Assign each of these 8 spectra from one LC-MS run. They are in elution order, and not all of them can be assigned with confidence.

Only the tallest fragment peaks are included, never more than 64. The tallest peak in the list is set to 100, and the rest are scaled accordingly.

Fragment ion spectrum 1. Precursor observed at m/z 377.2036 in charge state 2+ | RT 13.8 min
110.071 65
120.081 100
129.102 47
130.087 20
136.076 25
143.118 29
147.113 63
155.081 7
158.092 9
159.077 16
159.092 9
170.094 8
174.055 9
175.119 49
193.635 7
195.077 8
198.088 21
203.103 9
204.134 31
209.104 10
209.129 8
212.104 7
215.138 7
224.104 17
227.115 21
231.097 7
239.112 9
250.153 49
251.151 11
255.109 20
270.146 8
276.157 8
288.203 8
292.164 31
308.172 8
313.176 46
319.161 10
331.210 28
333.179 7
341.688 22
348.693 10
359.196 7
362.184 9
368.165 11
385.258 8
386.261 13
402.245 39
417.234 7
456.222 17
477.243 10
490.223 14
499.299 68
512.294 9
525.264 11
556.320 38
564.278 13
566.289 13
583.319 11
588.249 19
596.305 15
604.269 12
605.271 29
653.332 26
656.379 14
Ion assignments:
| m/z | ion |
|---|---|
| 158.09 | y1-NH3 |
| 170.09 | a3 |
| 175.12 | y1 |
| 198.09 | b3 |
| 224.10 | int S(-18.01)GP |
| 227.12 | a4 |
| 250.15 | y5++ |
| 255.11 | b4 |
| 313.18 | y7++ |
| 331.21 | y3 |
| 348.69 | y8++ |
| 402.25 | y4 |
| 499.30 | y5 |
| 556.32 | y6 |
Sequence: GAS(-18.01)GPAGVR
Estimated confidence: 0.90
Could also be: none close
Explained intensity: 33%
Source protein: Collagen alpha-2(I) chain (COL1A2, P08123)
Position in protein: 424-432
Protein's organism: Homo sapiens

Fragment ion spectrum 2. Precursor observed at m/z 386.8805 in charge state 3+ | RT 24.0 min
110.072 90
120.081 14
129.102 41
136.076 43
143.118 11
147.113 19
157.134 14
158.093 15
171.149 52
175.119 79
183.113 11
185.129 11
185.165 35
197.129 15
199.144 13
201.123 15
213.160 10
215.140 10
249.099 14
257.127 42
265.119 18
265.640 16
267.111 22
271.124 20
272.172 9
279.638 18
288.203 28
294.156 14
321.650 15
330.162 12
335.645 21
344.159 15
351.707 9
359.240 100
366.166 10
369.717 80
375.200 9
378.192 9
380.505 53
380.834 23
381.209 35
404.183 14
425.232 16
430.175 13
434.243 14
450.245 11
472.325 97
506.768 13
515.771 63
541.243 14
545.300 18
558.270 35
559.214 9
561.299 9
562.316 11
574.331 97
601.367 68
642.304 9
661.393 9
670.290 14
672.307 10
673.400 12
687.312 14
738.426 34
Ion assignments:
| m/z | ion |
|---|---|
| 110.07 | H immonium |
| 136.08 | Y immonium |
| 157.13 | int LA-CO |
| 158.09 | y1-NH3 |
| 175.12 | y1 |
| 185.13 | int LA |
| 249.10 | int EH-H2O |
| 267.11 | int EH |
| 271.12 | b4-NH3++ |
| 279.64 | b4++ |
| 288.20 | y2 |
| 335.65 | b5-NH3++ |
| 344.16 | b5++ |
| 359.24 | y3 |
| 369.72 | y6++ |
| 381.21 | precursor-NH3+++ |
| 404.18 | b3-NH3 |
| 425.23 | y7-H2O++ |
| 430.18 | int YEH |
| 434.24 | y7++ |
| 472.33 | y4 |
| 506.77 | y8-H2O++ |
| 515.77 | y8++ |
| 541.24 | b4-NH3 |
| 558.27 | b4 |
| 559.21 | int YEHE |
| 601.37 | y5 |
| 670.29 | b5-NH3 |
| 687.31 | b5 |
| 738.43 | y6 |
Sequence: KYEHELALR
Estimated confidence: 0.99
Could also be: none close
Explained intensity: 60%
Source protein: Keratin, type I cytoskeletal 16 (KRT16, P08779)
Position in protein: 205-213
Protein's organism: Homo sapiens

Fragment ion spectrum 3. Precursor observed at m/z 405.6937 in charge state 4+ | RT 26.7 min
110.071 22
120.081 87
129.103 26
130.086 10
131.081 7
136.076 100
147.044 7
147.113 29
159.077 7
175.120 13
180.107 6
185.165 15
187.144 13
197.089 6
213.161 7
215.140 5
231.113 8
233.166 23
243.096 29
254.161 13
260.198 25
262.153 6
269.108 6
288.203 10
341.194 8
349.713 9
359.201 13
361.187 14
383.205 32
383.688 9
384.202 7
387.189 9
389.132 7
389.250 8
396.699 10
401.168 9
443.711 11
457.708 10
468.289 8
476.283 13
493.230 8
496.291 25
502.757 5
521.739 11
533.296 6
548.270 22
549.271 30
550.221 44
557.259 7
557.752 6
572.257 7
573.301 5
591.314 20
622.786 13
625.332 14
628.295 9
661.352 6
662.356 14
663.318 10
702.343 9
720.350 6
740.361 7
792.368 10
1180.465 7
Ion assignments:
| m/z | ion |
|---|---|
| 110.07 | H immonium |
| 120.08 | F immonium |
| 175.12 | y1 |
| 180.11 | y3++ |
| 262.15 | y2 |
| 341.19 | y3-H2O |
| 359.20 | y3 |
| 401.17 | b8++ |
| 457.71 | b9++ |
| 493.23 | b10++ |
| 557.75 | b11++ |
| 702.34 | y13++ |
Sequence: ESSS(-18.01)HHPGIAEFPSR
Estimated confidence: 0.30
Could also be: ESS(-18.01)SHHPGIAEFPSR (confidence 0.30); ES(-18.01)SSHHPGIAEFPSR (confidence 0.05); E(-18.01)SSSHHPGIAEFPSR (confidence 0.05); none of these (confidence 0.30)
These differ only in where the modification sits.

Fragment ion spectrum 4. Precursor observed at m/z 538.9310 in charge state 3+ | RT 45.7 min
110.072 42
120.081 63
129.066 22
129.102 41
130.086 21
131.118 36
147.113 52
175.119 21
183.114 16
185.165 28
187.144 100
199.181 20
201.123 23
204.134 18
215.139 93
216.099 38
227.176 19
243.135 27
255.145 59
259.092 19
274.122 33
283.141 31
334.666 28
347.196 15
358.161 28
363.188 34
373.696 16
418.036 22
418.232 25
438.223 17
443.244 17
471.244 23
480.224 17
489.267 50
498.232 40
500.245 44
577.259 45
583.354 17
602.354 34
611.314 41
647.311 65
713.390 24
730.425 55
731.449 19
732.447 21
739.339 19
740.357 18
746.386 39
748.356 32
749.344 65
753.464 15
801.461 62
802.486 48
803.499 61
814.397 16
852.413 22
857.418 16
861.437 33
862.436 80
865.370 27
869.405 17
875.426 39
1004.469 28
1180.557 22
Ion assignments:
| m/z | ion |
|---|---|
| 110.07 | H immonium |
| 120.08 | F immonium |
| 129.07 | b2 |
| 129.10 | y1-H2O |
| 130.09 | y1-NH3 |
| 147.11 | y1 |
| 255.15 | a4 |
| 283.14 | b4 |
| 358.16 | int EEV |
| 363.19 | y3 |
| 373.70 | y6++ |
| 438.22 | y7++ |
| 471.24 | int LEEV |
| 480.22 | b6-H2O |
| 498.23 | b6 |
| 500.25 | y4 |
| 611.31 | b7 |
| 647.31 | y5 |
| 740.36 | b8 |
| 746.39 | y6 |
| 857.42 | y7-H2O |
| 869.41 | b9 |
| 875.43 | y7 |
| 1004.47 | y8 |
Sequence: GAT(-18.01)ASQLEEVFHSEK
Estimated confidence: 0.45
Could also be: GATAS(-18.01)QLEEVFHSEK (confidence 0.40); none of these (confidence 0.15)
These differ only in where the modification sits.
Source protein: Serpin B13 (SERPINB13, Q9UIV8)
Position in protein: 47-61
Protein's organism: Homo sapiens

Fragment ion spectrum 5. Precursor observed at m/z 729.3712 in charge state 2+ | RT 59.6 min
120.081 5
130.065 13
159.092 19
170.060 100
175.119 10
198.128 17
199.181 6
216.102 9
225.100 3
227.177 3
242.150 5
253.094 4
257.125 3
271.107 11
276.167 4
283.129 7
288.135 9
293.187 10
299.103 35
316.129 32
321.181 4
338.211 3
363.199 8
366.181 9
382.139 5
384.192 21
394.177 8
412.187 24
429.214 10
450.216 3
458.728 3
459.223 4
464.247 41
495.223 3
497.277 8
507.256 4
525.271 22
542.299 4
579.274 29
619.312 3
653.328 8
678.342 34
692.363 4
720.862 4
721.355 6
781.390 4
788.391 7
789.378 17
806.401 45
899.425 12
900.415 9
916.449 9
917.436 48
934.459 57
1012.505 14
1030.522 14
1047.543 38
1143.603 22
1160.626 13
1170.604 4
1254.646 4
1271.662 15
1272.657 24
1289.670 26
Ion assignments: no assignments
Sequence: none found

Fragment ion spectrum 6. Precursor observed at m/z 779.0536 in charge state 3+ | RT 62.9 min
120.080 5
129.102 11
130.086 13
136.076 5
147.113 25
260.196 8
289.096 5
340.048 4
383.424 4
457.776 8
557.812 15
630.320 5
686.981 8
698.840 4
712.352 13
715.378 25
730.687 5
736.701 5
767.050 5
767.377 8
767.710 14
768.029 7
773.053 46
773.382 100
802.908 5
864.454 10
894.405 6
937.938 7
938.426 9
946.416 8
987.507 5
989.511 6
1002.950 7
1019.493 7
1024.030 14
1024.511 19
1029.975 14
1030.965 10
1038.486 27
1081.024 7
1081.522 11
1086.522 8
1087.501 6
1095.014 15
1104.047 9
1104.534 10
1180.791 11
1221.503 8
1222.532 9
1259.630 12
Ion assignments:
| m/z | ion |
|---|---|
| 129.10 | y1-H2O |
| 130.09 | y1-NH3 |
| 147.11 | y1 |
| 260.20 | y2 |
| 289.10 | b2 |
| 457.78 | y8++ |
| 557.81 | y10++ |
| 773.05 | precursor-H2O+++ |
| 773.38 | precursor-NH3+++ |
| 946.42 | b17++ |
| 1002.95 | b18++ |
| 1024.03 | y19++ |
| 1029.98 | b19-NH3++ |
| 1038.49 | b19++ |
| 1086.52 | b20-NH3++ |
| 1095.01 | b20++ |
| 1104.05 | y20++ |
Sequence: QC(+57.02)ANLQNAIADAEQRGELALK + a sodium ion in place of a proton (+21.982 Da) (site open)
Estimated confidence: 0.40
Could also be: none of these (confidence 0.60)

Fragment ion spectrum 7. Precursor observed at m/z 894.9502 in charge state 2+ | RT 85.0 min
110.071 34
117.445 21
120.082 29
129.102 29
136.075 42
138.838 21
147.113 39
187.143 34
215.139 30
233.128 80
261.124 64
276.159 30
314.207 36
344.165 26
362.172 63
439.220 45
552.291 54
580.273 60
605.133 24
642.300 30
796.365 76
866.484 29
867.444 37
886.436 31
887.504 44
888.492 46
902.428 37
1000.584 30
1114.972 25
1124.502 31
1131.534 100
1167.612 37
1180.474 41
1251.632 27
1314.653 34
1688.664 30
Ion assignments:
| m/z | ion |
|---|---|
| 129.10 | y1-H2O |
| 136.08 | Y immonium |
| 147.11 | y1 |
| 233.13 | a2 |
| 261.12 | b2 |
| 276.16 | y2 |
| 344.17 | b3-H2O |
| 362.17 | b3 |
| 439.22 | y3 |
| 886.44 | precursor-NH3++ |
| 1167.61 | y10 |
| 1314.65 | y11 |
Sequence: PYTLM(+15.99)SMVANLLYEK
Estimated confidence: 0.95
Could also be: none close
Explained intensity: 36%
Source protein: Proteasome subunit beta type-3 (PSMB3, P49720)
Position in protein: 84-98
Protein's organism: Homo sapiens

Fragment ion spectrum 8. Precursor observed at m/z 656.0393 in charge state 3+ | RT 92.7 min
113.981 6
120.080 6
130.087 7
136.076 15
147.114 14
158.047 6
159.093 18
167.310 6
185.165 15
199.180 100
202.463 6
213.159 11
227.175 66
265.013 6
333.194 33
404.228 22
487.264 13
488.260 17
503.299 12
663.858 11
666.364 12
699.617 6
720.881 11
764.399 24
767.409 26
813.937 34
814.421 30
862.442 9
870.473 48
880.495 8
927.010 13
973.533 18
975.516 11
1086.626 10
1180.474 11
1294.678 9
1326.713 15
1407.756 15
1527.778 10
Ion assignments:
| m/z | ion |
|---|---|
| 130.09 | y1-NH3 |
| 136.08 | Y immonium |
| 147.11 | y1 |
| 159.09 | W immonium |
| 185.17 | int IV-CO |
| 199.18 | a2 |
| 213.16 | int IV |
| 227.18 | b2 |
| 333.19 | y2 |
| 404.23 | y3 |
| 503.30 | y4 |
| 663.86 | y11++ |
| 666.36 | y5 |
| 720.88 | y12++ |
| 764.40 | y13++ |
| 767.41 | y6 |
| 813.94 | y14++ |
| 870.47 | y15++ |
| 880.50 | y7 |
| 927.01 | y16++ |
| 973.53 | b9 |
| 1086.63 | b10 |
| 1326.71 | y11 |
| 1527.78 | y13 |
Sequence: LLIVSNPVDILTYVAWK plus a sodium ion in place of a proton (+21.982 Da), site not determined
Estimated confidence: 0.90
Could also be: none close

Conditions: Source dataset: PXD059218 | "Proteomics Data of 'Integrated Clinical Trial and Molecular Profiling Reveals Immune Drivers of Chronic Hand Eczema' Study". The biological source of the sample is Homo sapiens. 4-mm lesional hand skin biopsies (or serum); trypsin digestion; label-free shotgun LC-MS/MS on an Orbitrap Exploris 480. The sample: material: skin. The enzyme used for digestion was trypsin. Instrument and fragmentation method: Orbitrap Exploris 480, HCD.